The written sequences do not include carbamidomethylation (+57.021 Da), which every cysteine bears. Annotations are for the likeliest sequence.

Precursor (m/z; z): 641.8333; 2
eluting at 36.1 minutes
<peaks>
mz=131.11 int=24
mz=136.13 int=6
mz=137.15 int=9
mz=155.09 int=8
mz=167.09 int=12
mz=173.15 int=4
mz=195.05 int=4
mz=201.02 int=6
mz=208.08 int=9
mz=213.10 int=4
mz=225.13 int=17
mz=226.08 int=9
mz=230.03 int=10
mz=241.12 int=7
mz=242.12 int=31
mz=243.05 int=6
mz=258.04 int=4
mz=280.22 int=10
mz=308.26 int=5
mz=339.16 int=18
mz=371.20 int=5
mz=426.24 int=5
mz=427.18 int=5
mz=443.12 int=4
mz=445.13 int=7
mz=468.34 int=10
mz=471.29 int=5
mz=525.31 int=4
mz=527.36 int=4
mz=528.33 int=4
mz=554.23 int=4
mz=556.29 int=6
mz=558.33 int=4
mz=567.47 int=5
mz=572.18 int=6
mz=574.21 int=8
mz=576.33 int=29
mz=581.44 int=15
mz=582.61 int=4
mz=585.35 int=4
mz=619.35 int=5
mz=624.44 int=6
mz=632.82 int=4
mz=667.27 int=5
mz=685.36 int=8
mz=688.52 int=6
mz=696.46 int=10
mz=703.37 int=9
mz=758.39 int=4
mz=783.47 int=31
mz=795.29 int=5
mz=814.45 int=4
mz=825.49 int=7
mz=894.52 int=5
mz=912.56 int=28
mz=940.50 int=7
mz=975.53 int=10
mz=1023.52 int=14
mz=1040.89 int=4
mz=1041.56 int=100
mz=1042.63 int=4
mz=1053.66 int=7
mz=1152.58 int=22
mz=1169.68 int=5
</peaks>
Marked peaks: 137.15 y1-H2O | 155.09 y1 | 225.13 b2-NH3 | 242.12 b2 | 339.16 y3 | 371.20 b3 | 468.34 y4 | 576.33 y10-H2O 2+ | 581.44 y5 | 582.61 y5 isotope | 585.35 y10 2+ | 685.36 b6-NH3 | 696.46 y6 | 783.47 y7 | 894.52 y8-H2O | 912.56 y8 | 1023.52 y9-H2O | 1041.56 y9 | 1042.63 y9 isotope | 1152.58 y10-NH3 | 1169.68 y10
Possible identities: {"LQEESDLELAK(+8)": 0.99}
Mods: a heavy SILAC label on K11; Elemental formula: C48[13C]6H91N11[15N]2O22; Theoretical neutral mass: 1281.6544 Da; Precursor mass error: -1.8 ppm; Bonds covered: 9 of 10; From protein: Eukaryotic translation initiation factor 3 subunit J (EIF3J, O75822); Residues: 123-133; Taxon: Homo sapiens; Residues the ladder does not order: L9-A10

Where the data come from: Taxon: Homo sapiens. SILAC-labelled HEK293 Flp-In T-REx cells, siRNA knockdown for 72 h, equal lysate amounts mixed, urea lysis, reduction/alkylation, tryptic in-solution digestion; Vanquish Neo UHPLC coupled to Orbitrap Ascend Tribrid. The sample: strain: HEK293 Flp-In T-REx; material: whole cell lysate; medium: SILAC DMEM high glucose with 10% dialyzed FBS; time: 72 h after siRNA transfection; silac mix: TRABD siRNA versus non-targeting siRNA. The digesting enzyme was trypsin. Tandem mass spectra were obtained on Orbitrap Ascend by means of HCD fragmentation. Fragment tolerance: 0.5 m/z.